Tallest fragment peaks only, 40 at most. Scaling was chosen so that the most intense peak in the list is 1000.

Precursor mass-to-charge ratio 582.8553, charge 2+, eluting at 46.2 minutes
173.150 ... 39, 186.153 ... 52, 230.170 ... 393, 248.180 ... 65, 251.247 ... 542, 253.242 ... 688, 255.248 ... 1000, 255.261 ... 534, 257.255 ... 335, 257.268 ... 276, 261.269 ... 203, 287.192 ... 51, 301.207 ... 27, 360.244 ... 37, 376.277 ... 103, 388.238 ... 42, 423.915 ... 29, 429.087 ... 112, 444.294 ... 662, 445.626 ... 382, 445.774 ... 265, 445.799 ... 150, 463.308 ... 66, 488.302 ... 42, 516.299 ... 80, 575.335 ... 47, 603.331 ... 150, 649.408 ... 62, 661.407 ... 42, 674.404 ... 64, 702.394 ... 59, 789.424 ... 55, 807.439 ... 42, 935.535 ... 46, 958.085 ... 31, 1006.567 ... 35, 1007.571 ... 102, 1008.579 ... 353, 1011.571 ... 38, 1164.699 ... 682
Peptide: (tmt)-GTQSVSK(tmt) (90%)
Modifications: a TMT 6/10/11-plex tag on the N-terminus and a TMT 6/10/11-plex tag on K7
Precursor error: +3.8 ppm
Matched intensity: 24%
Cleavages seen: 6 of 6
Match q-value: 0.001
Taxon: Cyprinodon variegatus
Precursor neutral mass: 1163.696 Da
Peak labels:
ion	m/z
intact tag	230.170
b1	287.192
a2	360.244
y1	376.277
b2	388.238
y2	463.308
a3	488.302
b3	516.299
a4	575.335
b4	603.331
y4	649.408
a5	674.404
b5	702.394
b6	789.424
precursor	1164.699

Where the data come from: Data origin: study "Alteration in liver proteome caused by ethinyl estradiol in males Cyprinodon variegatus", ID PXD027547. The sample is from Cyprinodon variegatus. Sample details: run type: fraction series; material: liver; sex: male; TMT mix: 5 ethinyl estradiol 100 ng/L pools and 5 solvent control (DMSO) pools; time: 7 days exposure. The digest was prepared with trypsin. What were the spectra measured on? LTQ Orbitrap Elite.